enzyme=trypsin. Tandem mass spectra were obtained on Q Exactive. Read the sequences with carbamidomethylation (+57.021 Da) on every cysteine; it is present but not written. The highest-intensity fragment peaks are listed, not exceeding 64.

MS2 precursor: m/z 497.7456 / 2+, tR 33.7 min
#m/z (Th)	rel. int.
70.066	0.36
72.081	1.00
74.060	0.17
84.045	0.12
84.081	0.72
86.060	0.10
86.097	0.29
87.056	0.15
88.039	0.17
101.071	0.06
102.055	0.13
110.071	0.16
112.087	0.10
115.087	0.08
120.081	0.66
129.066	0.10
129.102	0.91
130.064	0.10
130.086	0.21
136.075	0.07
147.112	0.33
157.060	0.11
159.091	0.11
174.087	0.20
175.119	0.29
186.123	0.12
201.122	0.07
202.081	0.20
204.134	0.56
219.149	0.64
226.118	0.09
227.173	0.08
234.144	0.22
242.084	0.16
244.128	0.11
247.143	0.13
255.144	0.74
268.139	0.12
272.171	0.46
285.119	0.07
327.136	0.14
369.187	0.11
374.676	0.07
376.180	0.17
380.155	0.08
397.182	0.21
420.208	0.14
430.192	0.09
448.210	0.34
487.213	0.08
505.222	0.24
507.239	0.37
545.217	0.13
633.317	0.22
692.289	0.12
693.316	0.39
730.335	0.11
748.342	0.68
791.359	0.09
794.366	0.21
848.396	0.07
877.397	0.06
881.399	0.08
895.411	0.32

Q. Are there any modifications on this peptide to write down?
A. None.

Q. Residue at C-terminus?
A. Lysine, written K.

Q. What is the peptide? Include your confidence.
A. {"VFDKEGDGK": "99%"}

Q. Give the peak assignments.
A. y1 (147.112), y2 (204.134), y4 (376.180), y5 (505.222), y6 (633.317), y7 (748.342), y7^2 (374.676), y8 (895.411), y8^2 (448.210), b2 (247.143), b7 (791.359), y1-H2O (129.102), y1-NH3 (130.086), y2-H2O (186.123), y5-H2O (487.213), y7-H2O (730.335), y8-H2O (877.397), a2 (219.149), internal-DKEG (430.192), Imm-V (72.081), Imm-E-H2O (84.045), Imm-K-NH3 (84.081), Imm-D (88.039), Imm-E (102.055), Imm-F (120.081)
Apparently also in the isolation window: NSTWSGESK/2 at m/z 498.23, with b2 (202.081), y2 (234.144), y4 (420.208), y5 (507.239), y6 (693.316), y7 (794.366), y8 (881.399)